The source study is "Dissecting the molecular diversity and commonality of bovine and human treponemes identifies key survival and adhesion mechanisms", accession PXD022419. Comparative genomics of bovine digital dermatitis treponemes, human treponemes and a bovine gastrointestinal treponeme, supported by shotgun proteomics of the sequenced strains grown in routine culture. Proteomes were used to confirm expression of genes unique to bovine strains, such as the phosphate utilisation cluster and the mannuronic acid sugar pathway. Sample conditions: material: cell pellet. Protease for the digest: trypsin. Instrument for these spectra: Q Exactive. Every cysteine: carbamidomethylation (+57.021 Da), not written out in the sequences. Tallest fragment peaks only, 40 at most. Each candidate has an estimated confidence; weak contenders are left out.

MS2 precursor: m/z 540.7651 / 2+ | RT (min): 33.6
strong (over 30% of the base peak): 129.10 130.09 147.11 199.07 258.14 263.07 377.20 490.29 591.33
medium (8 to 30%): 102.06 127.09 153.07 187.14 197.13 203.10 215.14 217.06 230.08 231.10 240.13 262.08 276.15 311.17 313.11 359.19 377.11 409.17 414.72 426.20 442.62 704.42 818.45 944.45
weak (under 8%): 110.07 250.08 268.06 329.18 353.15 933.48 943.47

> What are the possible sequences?
M(+15.99)DNLTITEK (firm)

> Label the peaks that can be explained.
- imm. E, 102.06
- y1-H2O, 129.10
- y1-NH3, 130.09
- y1, 147.11
- int(LT-CO), 187.14
- int(LT-H2O), 197.13
- b2-CH4SO, 199.07
- int(TE-CO), 203.10
- int(LT), 215.14
- int(DN), 230.08
- int(TE), 231.10
- y2-H2O, 258.14
- b2, 263.07
- y2, 276.15
- int(NLT-H2O), 311.17
- b3-CH4SO, 313.11
- int(NLT), 329.18
- y3-H2O, 359.19
- b3, 377.11
- y3, 377.20
- b4-CH4SO, 426.20
- y4, 490.29
- y5, 591.33
- y6, 704.42
- y7, 818.45
- y8, 933.48

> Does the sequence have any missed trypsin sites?
Zero missed sites.

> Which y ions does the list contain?
y1, y2, y3, y4, y5, y6, y7 and y8.

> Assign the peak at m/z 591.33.
Ion y5 is the peak at m/z 591.33: the last 5 residues (TITEK), charge 1+.

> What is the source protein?
Anti-sigma factor antagonist (HMPREF9195_01704, A0AA87NPH5, Treponema medium), residues 1 to 9.